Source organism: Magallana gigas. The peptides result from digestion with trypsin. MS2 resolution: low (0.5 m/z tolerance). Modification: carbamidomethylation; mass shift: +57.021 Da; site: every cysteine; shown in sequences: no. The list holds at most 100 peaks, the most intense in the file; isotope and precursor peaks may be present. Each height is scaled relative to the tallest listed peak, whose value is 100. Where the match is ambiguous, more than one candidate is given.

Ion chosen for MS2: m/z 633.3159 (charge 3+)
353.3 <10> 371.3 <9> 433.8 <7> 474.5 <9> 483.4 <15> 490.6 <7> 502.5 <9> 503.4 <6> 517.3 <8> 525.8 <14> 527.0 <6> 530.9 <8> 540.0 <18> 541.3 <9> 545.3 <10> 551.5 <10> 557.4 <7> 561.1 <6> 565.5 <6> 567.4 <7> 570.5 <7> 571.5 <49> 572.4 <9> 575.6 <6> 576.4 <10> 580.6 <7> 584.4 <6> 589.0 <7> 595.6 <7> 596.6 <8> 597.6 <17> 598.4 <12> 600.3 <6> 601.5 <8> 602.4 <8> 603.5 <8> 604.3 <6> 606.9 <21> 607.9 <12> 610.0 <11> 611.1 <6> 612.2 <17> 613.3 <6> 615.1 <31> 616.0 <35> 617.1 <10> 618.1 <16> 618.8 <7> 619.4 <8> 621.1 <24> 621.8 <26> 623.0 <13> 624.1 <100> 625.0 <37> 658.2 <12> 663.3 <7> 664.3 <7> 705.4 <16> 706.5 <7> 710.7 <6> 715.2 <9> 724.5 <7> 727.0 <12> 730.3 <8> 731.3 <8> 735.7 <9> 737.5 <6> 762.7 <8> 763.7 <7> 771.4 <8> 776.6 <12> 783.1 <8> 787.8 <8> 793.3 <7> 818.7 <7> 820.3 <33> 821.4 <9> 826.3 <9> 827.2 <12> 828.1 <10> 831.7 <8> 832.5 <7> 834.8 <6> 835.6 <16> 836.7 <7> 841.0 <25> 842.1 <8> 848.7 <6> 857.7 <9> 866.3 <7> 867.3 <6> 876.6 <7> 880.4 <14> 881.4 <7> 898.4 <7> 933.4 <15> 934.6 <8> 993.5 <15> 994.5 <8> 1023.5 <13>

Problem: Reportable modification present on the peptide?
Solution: No, none to report.

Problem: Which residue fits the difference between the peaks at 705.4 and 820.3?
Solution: Delta = 114.9; match: aspartate (D) (residue mass 115.0).

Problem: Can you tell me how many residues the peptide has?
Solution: Its length is 17 residues.

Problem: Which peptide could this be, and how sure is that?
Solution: {"ADHDGKLEVLDCVVEAK": "confident"}

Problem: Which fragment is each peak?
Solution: 624.1 b6+; 571.5 y15+++; 625.0 b6+ M+1; 820.3 y7+; 841.0 b15++; 540.0 b10++; 705.4 y6+; 933.4 y8+; 483.4 b9++; 727.0 b13++; 776.6 b14++; 545.3 y5+; 353.3 y6++; 821.4 y7+ M+1; 730.3 y13++; 934.6 y8+ M+1; 706.5 y6+ M+1; 866.3 b8+

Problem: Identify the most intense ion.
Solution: What appears at m/z 624.1 is b6+, namely the first 6 residues (ADHDGK), charge 1+.

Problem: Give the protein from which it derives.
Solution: Uncharacterized protein (A0A8W8L151), residues 311 to 327.

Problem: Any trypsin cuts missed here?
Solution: n = 1; after K6.

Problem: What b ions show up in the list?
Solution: b6, b8, b9, b10, b13, b14 and b15.